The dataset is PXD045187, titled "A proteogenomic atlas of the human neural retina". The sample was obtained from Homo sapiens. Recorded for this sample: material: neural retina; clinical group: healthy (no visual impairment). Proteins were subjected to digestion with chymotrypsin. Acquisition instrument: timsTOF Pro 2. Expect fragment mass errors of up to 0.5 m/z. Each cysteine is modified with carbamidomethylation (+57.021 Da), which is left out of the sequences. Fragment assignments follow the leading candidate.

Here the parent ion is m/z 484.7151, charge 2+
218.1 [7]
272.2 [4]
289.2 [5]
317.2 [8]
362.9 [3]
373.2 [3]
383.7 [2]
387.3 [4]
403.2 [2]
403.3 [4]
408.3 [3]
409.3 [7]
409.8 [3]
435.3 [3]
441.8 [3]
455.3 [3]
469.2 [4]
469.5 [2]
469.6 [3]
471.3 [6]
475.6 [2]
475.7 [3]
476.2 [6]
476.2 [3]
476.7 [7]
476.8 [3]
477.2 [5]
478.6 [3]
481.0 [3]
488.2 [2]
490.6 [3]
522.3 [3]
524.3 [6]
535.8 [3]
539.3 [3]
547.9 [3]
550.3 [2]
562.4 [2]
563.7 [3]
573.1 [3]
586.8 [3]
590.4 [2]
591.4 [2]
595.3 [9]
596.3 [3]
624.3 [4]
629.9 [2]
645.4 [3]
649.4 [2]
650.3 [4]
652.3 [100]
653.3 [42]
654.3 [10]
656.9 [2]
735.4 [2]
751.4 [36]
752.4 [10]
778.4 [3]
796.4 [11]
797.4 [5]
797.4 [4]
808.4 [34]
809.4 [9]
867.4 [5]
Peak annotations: b2 (218.1), a3 (289.2), b3 (317.2), y3 (409.3), y4 (524.3), y5 (595.3), y5 M+1 (596.3), y6 (652.3), y6 M+1 (653.3), y7 (751.4), y7 M+1 (752.4), y8 (808.4), y8 M+1 (809.4)
Top candidate: CGVGADRAY
Estimated confidence: 99%
Monoisotopic mass: 967.4182 Da
Mass error: -2.6 ppm
Bonds covered: 6 of 8
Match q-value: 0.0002
Protein's organism: Homo sapiens
Neutral mass: 967.416 Da